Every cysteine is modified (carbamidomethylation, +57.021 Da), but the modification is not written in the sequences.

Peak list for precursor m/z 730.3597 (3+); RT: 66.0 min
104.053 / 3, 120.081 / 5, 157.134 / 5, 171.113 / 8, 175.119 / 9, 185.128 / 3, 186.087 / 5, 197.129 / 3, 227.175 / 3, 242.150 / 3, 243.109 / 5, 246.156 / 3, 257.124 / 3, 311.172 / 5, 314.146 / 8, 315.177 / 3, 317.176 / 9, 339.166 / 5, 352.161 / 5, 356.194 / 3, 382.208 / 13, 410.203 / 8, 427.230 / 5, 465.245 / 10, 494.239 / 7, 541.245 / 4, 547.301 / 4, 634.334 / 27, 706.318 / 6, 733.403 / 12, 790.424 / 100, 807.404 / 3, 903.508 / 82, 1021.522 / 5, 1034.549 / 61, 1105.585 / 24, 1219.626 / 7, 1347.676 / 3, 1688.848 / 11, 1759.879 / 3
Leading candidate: WGWAPARPDSLFVPDTSMR 0.90
Modifications: none
Molecular formula: C100H145N27O27S
Precursor mass error: +2.2 ppm
Explained intensity: 9%
Backbone bonds with an ion: 5 of 18
Neutral mass: 2188.057 Da
Residues whose order the peaks leave open: W1-W3, P5-V13, P14-D15, T16-M18
Fragment assignments:
104.053 / 3 "Imm-M", 120.081 / 5 "Imm-F", 157.134 / 5 "?", 171.113 / 8 "?", 175.119 / 9 "y1", 185.128 / 3 "?", 186.087 / 5 "?", 197.129 / 3 "?", 227.175 / 3 "?", 242.150 / 3 "?", 243.109 / 5 "?", 246.156 / 3 "?", 257.124 / 3 "?", 311.172 / 5 "?", 314.146 / 8 "?", 315.177 / 3 "?", 317.176 / 9 "?", 339.166 / 5 "?", 352.161 / 5 "?", 356.194 / 3 "?", 382.208 / 13 "?", 410.203 / 8 "?", 427.230 / 5 "?", 465.245 / 10 "?", 494.239 / 7 "y4", 541.245 / 4 "?", 547.301 / 4 "?", 634.334 / 27 "?", 706.318 / 6 "y6", 733.403 / 12 "?", 790.424 / 100 "?", 807.404 / 3 "b7-H2O", 903.508 / 82 "?", 1021.522 / 5 "?", 1034.549 / 61 "?", 1105.585 / 24 "?", 1219.626 / 7 "?", 1347.676 / 3 "?", 1688.848 / 11 "y15", 1759.879 / 3 "y16"
Likely interfering peptide: LGANAMLGVSMAVAR, 2+, precursor 730.89. Ions: b2 171.113, b3 242.150, y2 246.156, b4 356.194, b5 427.230, y5 547.301, y6 634.334, y7 733.403, y8 790.424, y9 903.508, y10 1034.549, y11 1105.585, y12 1219.626

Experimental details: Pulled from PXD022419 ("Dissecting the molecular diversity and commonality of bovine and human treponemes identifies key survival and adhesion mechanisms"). Sample conditions: organism: Treponema phagedenis; material: cell pellet. Protease: trypsin. Run on Q Exactive.